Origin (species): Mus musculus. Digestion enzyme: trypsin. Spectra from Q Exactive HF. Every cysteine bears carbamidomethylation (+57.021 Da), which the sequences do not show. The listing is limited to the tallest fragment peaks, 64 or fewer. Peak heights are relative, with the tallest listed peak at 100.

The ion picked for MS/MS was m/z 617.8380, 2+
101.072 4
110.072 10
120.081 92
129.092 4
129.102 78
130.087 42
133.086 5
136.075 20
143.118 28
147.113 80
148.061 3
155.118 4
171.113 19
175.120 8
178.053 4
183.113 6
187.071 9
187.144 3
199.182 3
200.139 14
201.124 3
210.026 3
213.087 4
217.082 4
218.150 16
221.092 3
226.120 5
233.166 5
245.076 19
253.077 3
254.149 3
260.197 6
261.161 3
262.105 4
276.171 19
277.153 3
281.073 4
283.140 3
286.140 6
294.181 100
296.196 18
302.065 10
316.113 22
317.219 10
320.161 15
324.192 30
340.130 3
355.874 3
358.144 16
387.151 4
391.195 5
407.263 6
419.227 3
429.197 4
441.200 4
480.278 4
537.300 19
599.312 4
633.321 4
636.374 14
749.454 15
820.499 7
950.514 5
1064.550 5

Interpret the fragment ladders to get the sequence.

A precursor at m/z 617.8380 with charge 2+ means a neutral mass of 1233.661 Da.

y ions in order from the C-terminus, measured from water plus a proton (19.018):
y1 147.113: +128.095 = K
y2 218.150: +71.037 = A
y3 317.219: +99.069 = V
y4 480.278: +163.059 = Y
y5 537.300: +57.022 = G
y6 636.374: +99.074 = V
y7 749.454: +113.080 = L/I
y8 820.499: +71.045 = A
y10 1064.550: +244.051 = a gap, perhaps D + E
Spacing between the final y ion and MH+: 170.12 = a gap, perhaps A + V, or G + L/I

b series, reading in from the N-terminus, initial value a proton (1.007):
b2 171.113: +170.106 = a gap, perhaps A + V, or G + L/I
b3 286.140: +115.027 = D
b 599.312: +313.172 = residues left unassigned

Across the two ladders, b 286.140 to the complement of y 820.499: 129.04 = E

These singly charged ions give only part of the sequence: [gap 170.106]DEALVGYVAK. Mass does not tell L from I, so L stands for either.

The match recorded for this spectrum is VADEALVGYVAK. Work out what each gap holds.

VA accounts for the 170.106 gap (calc. 170.106).
Its calculated mass is 1233.661 Da, and the precursor gives 1233.661.

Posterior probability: 99%
Matched peaks: 129.10 = y1-H2O+; 130.09 = y1-NH3+; 136.08 = Imm-Y; 143.12 = a2+; 147.11 = y1+; 171.11 = b2+; 200.14 = y2-H2O+; 201.12 = y2-NH3+; 218.15 = y2+; 286.14 = b3+; 316.11 = int(ADE); 317.22 = y3+; 320.16 = int(VGY); 387.15 = int(ADEA); 391.20 = int(GYVA); 419.23 = int(VGYV); 429.20 = int(DEAL); 480.28 = y4+; 537.30 = y5+; 599.31 = b6+; 636.37 = y6+; 749.45 = y7+; 820.50 = y8+; 1064.55 = y10+